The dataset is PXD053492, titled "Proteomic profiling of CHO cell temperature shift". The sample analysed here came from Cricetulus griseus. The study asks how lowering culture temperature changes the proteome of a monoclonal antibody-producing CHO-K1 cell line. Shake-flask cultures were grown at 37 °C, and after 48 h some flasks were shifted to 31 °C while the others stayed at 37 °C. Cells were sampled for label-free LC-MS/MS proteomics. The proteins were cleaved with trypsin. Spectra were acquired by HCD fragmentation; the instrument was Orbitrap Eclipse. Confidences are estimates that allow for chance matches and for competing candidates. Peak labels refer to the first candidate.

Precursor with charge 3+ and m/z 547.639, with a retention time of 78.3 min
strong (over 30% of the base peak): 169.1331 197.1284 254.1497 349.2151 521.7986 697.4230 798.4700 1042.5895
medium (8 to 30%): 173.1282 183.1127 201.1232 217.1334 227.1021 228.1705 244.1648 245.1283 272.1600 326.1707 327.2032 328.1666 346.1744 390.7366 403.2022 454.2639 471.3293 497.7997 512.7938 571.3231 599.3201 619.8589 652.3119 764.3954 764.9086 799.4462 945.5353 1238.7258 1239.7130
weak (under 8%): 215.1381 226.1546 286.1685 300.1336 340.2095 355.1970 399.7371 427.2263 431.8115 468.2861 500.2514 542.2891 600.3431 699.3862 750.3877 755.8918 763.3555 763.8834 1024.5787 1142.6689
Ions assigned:
* 244.16 = y2 +PK
* 471.33 = y4 +VK
* 697.42 = y6 +PE
* 349.22 = y6^2+
* 798.47 = y7 +T
* 399.74 = y7^2+
* 945.54 = y8 +F
* 1042.59 = y9 +P
* 521.80 = y9^2+
* 619.86 = y11^2+ +PV
* 201.12 = b2 +LS
* 272.16 = b3 +A
* 403.20 = b4 +M
* 500.25 = b5 +P
* 599.32 = b6 +V
* 226.15 = y2-H2O
* 340.21 = y6-H2O^2+
* 390.74 = y7-H2O^2+
* 1024.58 = y9-H2O
* 512.79 = y9-H2O^2+
* 183.11 = b2-H2O
* 254.15 = b3-H2O
* 173.13 = a2
* 571.32 = a6
* 169.13 = int(PV-CO)
* 197.13 = int(PV)
* 217.13 = int(PF-CO)
* 227.10 = int(PE)
* 228.17 = int(VK)
* 245.13 = int(PF)
* 326.17 = int(PEV)
* 328.17 = int(MPV)
* 346.17 = int(PFT)
* 454.26 = int(PEVK)
Best hit: LSAMPVPFTPEVKPK (very strong, 99%)
Modified residues: none
Calculated monoisotopic mass: 1639.9008 Da
Backbone bonds with an ion: 10 of 14
Precursor neutral mass: 1639.895 Da